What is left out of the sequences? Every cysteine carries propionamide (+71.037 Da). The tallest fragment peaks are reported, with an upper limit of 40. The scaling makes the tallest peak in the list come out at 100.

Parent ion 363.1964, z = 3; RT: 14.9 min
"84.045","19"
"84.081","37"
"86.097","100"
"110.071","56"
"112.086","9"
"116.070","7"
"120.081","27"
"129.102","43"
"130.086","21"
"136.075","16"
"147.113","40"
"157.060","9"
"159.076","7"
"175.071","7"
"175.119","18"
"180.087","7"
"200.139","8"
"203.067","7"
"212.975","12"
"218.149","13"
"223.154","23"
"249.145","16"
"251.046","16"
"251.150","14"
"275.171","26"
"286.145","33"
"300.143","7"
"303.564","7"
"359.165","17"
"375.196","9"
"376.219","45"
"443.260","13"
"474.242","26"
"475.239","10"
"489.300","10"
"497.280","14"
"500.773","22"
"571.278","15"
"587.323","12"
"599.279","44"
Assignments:
| m/z | ion |
|---|---|
| 147.113 | y1 +K |
| 218.149 | y2 +A |
| 275.171 | y3 +G |
| 376.219 | y4 +T |
| 489.300 | y5 +L |
| 443.260 | y8++ +RPE[Methyl] |
| 500.773 | y9++ +D |
| 203.067 | b2 +SD |
| 359.165 | b3 +R |
| 180.087 | b3++ |
| 599.279 | b5 +PE[Methyl] |
| 300.143 | b5++ |
| 129.102 | y1-H2O |
| 130.086 | y1-NH3 |
| 200.139 | y2-H2O |
| 175.071 | a2 |
| 571.278 | a5 |
| 159.076 | int(TG) |
| 84.081 | immonium K-NH3 |
| 86.097 | immonium L/I |
| 112.086 | immonium R-NH3 |
Best match: SDRPE[Methyl]LTGAK (confidence 0.90)
Modifications: methylation on E5 | Formula: C45H78N14O17 | Cleavages seen: 8 of 9 | From protein: Electron transfer flavoprotein subunit alpha, mitochondrial (ETFA, Q2KJE4) | Species: Bos taurus | Neutral mass: 1086.567 Da | Residues the ladder does not order: P4-E5

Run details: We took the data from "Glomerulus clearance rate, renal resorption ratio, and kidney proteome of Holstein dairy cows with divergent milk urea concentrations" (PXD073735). The sample under study is from Bos taurus. For digestion, trypsin was used. What were the spectra measured on? Q Exactive HF.